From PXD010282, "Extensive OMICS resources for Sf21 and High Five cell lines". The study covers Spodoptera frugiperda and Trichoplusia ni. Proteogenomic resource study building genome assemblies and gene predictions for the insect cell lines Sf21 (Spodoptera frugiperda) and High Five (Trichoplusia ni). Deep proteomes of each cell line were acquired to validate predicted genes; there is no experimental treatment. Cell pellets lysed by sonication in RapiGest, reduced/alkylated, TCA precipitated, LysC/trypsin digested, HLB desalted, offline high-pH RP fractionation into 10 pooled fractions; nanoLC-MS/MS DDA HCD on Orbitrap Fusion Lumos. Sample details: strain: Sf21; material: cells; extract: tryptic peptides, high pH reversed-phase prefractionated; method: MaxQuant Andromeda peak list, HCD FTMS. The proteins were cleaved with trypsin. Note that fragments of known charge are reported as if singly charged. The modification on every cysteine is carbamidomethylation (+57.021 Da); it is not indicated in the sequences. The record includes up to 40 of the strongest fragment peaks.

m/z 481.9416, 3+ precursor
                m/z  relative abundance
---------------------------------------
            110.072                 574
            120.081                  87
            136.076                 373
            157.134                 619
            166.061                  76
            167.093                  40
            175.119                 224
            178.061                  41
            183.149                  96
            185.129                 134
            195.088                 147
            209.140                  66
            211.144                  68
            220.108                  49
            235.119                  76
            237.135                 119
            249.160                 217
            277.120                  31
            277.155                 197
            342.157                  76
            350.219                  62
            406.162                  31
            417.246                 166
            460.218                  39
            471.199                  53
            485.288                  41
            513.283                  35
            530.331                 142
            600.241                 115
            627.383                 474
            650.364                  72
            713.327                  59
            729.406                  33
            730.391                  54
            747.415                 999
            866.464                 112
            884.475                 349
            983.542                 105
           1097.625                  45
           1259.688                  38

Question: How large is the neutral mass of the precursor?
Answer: Result 1442.803 Da; calc: (m/z − 1.00728) × 3.

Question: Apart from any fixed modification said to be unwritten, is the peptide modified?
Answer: Nope.

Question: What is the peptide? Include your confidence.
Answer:
1. ALYLVHPTNFIR | 99%

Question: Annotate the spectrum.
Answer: immonium H (110.07) | immonium F (120.08) | immonium Y (136.08) | a2 (157.13) | y1 (175.12) | b2 (185.13) | int VH-28 (209.14) | int HP (235.12) | int VH (237.14) | int LY-28 (249.16) | int LY (277.16) | int LVH (350.22) | int PTNF (460.22) | int YLVH (513.28) | y5 (650.36) | y6-18 (729.41) | y6-17 (730.39) | y6 (747.42) | y7-18 (866.46) | y7 (884.48) | y8 (983.54) | y10 (1259.69)

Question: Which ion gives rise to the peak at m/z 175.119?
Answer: mz=175.119; ion=y1; description=the last residue (R), charge 1+

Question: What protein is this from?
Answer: Rho GTPase-activating protein 1 (LOC118262144, A0A9R0CTV1, Spodoptera frugiperda), residues 199 to 210; the same sequence is also encoded elsewhere (other genes: 2).

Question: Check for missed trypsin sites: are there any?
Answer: No site was missed.

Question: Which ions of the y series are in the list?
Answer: y1, y5, y6, y7, y8 and y10.